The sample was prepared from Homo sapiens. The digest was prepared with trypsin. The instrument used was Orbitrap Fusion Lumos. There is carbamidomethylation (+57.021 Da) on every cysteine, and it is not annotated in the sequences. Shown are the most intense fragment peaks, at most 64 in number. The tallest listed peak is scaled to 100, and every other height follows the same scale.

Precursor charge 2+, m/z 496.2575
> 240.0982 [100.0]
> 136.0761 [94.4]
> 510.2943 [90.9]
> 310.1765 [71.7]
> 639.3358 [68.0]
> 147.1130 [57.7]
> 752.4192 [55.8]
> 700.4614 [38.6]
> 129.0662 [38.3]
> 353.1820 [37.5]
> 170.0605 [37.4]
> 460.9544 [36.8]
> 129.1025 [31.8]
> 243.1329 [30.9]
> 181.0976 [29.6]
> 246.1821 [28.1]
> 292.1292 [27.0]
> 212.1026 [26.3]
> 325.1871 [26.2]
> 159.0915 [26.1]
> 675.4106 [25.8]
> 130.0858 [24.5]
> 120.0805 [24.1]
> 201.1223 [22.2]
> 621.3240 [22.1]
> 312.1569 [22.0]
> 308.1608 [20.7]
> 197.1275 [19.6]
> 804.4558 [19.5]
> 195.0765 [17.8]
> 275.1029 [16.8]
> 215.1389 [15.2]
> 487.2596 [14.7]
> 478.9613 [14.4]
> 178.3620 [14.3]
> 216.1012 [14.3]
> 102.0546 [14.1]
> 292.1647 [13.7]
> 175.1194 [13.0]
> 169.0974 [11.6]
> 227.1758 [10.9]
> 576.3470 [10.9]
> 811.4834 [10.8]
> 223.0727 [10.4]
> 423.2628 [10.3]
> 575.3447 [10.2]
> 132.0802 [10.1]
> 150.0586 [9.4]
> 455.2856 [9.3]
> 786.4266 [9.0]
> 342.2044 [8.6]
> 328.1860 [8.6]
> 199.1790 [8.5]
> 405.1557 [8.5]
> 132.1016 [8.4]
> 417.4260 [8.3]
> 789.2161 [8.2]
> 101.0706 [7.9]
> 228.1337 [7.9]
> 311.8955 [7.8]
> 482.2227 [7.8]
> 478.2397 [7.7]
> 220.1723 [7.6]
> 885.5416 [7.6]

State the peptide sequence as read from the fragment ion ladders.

Given a precursor m/z of 496.2575 and a charge of 2+, the neutral mass equals 990.500 Da.

We read the y series from the C-terminus, starting from water plus a proton (19.018):
y1 147.1130: +128.0952 = K
y2 310.1765: +163.0635 = Y
y3 423.2628: +113.0863 = L/I
y4 510.2943: +87.0315 = S
y5 639.3358: +129.0415 = E
y6 752.4192: +113.0834 = L/I
Step from the final y ion to the whole peptide (MH+): 239.09 = an unread stretch

From a start of one proton (1.007), the b ions read from the N-terminal end:
b? 240.0982: +239.0909 = an unread stretch
b? 353.1820: +113.0838 = L/I
b? 482.2227: +129.0407 = E

What the steps support is <gap 239.0909>LESLYK; they leave the rest open. L stands for leucine or isoleucine, which have the same mass.

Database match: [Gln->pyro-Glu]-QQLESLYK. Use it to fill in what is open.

- [Gln->pyro-Glu]-QQ: calculated 239.091, observed 239.0909
The peptide's calculated mass is 990.502 Da.

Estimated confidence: 99%
Fragment ions: 101.0706 is immonium Q, 102.0546 is immonium E, 129.1025 is y1-H2O, 130.0858 is y1-NH3, 136.0761 is immonium Y, 147.1130 is y1, 201.1223 is internal-SL, 212.1026 is a2, 215.1389 is internal-LE-CO, 223.0727 is b2-NH3, 240.0982 is b2, 243.1329 is internal-LE, 292.1647 is y2-H2O, 310.1765 is y2, 325.1871 is a3, 353.1820 is b3, 423.2628 is y3, 482.2227 is b4, 510.2943 is y4, 621.3240 is y5-H2O, 639.3358 is y5, 752.4192 is y6